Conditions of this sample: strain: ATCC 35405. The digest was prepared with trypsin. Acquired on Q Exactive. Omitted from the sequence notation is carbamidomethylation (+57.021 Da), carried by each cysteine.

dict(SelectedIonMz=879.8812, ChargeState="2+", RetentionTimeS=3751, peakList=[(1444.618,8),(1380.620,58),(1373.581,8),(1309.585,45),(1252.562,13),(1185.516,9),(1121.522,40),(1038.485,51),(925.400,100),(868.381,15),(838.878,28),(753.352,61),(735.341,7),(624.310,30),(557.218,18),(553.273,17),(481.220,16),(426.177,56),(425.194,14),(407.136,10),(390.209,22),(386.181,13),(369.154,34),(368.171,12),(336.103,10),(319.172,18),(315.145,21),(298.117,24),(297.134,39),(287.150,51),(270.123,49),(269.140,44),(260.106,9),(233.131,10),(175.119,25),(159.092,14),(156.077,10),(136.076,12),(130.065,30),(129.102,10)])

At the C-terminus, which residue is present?
R, arginine.

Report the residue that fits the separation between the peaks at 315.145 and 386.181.
The two peaks differ by 71.036; this matches alanine (A), residue mass 71.037.

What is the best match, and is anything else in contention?
QWAGMM(ox)IGDEAYAGSR
Confidence: 0.99
Also possible: none in contention

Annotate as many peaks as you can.
136.076 imm. Y, 159.092 imm. W, 175.119 y1, 260.106 internal AGM, 287.150 a2, 297.134 b2-H2O, 298.117 b2-NH3, 315.145 b2, 319.172 y3, 336.103 internal GMM(ox), 368.171 b3-H2O, 369.154 b3-NH3, 386.181 b3, 390.209 y4, 425.194 b4-H2O, 426.177 b4-NH3, 553.273 y5, 557.218 b5-NH3, 624.310 y6, 735.341 y7-H2O, 753.352 y7, 868.381 y8, 925.400 y9, 1038.485 y10, 1121.522 y11-CH4SO, 1185.516 y11, 1252.562 y12-CH4SO, 1309.585 y13-CH4SO, 1373.581 y13, 1380.620 y14-CH4SO, 1444.618 y14

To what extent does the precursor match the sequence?
The calculated value is m/z 879.8823, and the resulting error is -1.3 ppm.